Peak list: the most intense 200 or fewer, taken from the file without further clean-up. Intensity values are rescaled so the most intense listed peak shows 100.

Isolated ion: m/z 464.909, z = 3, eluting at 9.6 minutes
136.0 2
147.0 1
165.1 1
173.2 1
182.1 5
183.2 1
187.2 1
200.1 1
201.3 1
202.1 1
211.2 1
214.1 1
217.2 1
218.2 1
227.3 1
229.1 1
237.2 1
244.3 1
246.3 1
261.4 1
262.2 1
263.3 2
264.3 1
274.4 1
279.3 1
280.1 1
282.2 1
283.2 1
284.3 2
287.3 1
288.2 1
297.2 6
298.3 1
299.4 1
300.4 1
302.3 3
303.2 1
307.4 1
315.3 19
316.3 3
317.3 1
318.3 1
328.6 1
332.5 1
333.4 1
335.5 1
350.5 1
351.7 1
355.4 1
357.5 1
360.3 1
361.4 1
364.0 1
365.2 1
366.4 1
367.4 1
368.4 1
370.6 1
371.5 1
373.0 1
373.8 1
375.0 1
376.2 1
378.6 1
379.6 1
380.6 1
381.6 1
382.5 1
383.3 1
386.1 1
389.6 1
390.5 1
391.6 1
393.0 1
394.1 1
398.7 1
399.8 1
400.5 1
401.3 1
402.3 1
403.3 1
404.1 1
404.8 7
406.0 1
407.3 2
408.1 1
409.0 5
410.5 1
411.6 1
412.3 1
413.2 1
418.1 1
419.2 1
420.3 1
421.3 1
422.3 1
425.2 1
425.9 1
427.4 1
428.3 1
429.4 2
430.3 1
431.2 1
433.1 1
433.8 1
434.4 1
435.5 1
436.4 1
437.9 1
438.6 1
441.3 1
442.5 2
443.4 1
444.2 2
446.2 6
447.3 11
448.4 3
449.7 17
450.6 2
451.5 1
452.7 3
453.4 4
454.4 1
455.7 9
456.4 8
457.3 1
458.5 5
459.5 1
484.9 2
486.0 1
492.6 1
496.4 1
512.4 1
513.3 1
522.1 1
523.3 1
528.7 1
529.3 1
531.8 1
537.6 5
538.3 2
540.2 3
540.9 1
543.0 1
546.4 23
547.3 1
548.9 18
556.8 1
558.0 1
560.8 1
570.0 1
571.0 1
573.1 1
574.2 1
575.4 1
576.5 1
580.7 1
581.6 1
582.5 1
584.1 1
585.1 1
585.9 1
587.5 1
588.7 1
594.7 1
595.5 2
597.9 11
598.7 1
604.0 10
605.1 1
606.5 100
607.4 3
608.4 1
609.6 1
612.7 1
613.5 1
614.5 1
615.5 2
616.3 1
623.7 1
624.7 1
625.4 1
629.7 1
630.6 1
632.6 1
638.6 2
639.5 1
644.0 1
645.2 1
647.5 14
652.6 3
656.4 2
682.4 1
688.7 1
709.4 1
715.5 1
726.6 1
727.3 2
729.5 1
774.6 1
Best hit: VSDPKRTIAQDY, 99%
Calculated monoisotopic mass: 1391.7045 Da; Matched intensity: 46%; Bonds covered: 7 of 11; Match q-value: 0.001; From protein: Peroxiredoxin-1 (PRDX1, Q06830); Protein's organism: Homo sapiens; Precursor neutral mass: 1391.705 Da
Ion assignments:
182.1  y1
284.3  b3-H2O
297.2  y2
302.3  b3
449.7  b8 2+
484.9  b9 2+
546.4  y9 2+
548.9  b10 2+
604.0  y10 2+
606.5  b11 2+
647.5  y11 2+

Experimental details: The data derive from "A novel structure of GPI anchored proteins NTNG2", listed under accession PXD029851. Source species: Homo sapiens. The study examines which ethanolamine-phosphate on the GPI glycan (on the second or third mannose) bridges the GPI-anchored protein NTNG2. HA-tagged NTNG2 expressed in Expi293F cells was released by PI-PLC, purified, and its C-terminal GPI-linked peptide was characterised by LC-MS/MS. A single run is deposited. Recorded for this sample: strain: Expi293F; material: purified protein from PI-PLC-released cell supernatant; genotype: transient expression of HA-NTNG2; extract: HA affinity purification, in-gel chymotrypsin digest. Proteins were cut into peptides with chymotrypsin. The instrument was LTQ Orbitrap Velos. Fragment masses are of low resolution, good to about 0.5 m/z.